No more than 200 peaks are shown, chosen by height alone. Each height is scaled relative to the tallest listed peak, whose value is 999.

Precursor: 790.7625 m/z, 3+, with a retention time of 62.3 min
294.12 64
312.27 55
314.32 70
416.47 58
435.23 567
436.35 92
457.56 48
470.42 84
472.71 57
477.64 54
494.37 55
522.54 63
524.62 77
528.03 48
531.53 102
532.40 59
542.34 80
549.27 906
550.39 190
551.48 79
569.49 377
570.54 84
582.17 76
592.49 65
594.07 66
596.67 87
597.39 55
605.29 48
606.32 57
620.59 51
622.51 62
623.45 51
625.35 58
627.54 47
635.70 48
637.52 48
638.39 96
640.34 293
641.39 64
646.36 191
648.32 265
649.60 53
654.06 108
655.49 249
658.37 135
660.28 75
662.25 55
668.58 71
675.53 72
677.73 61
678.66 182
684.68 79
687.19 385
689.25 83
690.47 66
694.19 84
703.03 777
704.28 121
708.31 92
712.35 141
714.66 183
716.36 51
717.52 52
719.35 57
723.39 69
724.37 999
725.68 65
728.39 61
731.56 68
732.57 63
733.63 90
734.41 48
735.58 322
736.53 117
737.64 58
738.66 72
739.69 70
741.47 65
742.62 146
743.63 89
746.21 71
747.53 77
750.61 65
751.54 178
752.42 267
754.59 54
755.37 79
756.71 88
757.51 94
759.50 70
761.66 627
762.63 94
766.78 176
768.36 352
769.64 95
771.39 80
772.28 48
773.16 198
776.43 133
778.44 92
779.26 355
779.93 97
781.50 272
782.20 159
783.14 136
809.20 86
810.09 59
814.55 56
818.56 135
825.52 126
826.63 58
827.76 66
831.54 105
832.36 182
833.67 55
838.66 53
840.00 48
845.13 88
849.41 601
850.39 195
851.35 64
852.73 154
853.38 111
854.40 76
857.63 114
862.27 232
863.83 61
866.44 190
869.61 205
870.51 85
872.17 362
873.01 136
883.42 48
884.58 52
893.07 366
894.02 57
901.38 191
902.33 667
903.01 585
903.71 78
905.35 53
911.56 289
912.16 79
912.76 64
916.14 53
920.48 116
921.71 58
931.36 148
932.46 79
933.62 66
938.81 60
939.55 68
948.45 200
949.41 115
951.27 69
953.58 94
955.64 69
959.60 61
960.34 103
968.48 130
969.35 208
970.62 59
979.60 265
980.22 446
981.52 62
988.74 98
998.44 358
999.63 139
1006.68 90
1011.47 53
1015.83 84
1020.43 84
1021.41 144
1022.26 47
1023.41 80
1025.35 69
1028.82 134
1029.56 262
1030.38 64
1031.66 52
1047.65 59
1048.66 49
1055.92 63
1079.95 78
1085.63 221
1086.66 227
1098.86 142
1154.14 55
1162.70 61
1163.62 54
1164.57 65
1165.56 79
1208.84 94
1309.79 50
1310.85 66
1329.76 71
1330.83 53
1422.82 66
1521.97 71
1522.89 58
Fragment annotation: y3 at 435.23 | y4 at 549.27 | y5 at 648.32 | y7 at 849.41 | y8 at 948.45 | y9^2 at 531.53 | y10 at 1162.70 | y11^2 at 638.39 | y12^2 at 687.19 | y13^2 at 751.54 | y15^2 at 866.44 | y16^2 at 901.38 | y18^2 at 1015.83 | b6 at 640.34 | b7 at 768.36 | b8 at 869.61 | b9 at 998.44 | b12^2 at 655.49 | b13 at 1422.82 | b13^2 at 712.35 | b14^2 at 761.66 | b15^2 at 818.56 | b17^2 at 911.56 | b18^2 at 968.48 | b20^2 at 1098.86 | y7-NH3 at 832.36 | b9-NH3 at 981.52 | b13-H2O^2 at 703.03 | b14-H2O^2 at 752.42 | y3 iso1 at 436.35 | y4 iso1 at 550.39 | b6 iso1 at 641.39 | y7 iso1 at 850.39 | b8 iso1 at 870.51 | y8 iso1 at 949.41 | b9 iso1 at 999.63 | y10 iso1 at 1163.62
Proposed peptide: IVQEVAQTEPITLVNSVNPYR
Estimated probability: 0.99
Modified residues: none
Elemental formula: C105H172N28O34
Monoisotopic mass: 2369.2591 Da
Share of listed intensity explained: 34%
Backbone bonds with an ion: 16 of 20
Measured neutral mass: 2369.266 Da
Order not shown by the fragments: I1-Q3, E4-V5, P19-Y20

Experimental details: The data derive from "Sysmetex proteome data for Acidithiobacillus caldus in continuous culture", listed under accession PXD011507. Taxonomy: Acidithiobacillus caldus. The sample: strain: DSM 8584; genome: GCF_000175575.2; setting: axenic continuous culture, 38 °C; medium: Mackintosh basal salt medium with 5 mM potassium tetrathionate, pH 2.0. Enzyme: trypsin. The mass spectrometer used was LTQ Orbitrap Elite, with CID as the fragmentation method. Fragment m/z values are accurate only to about 0.5.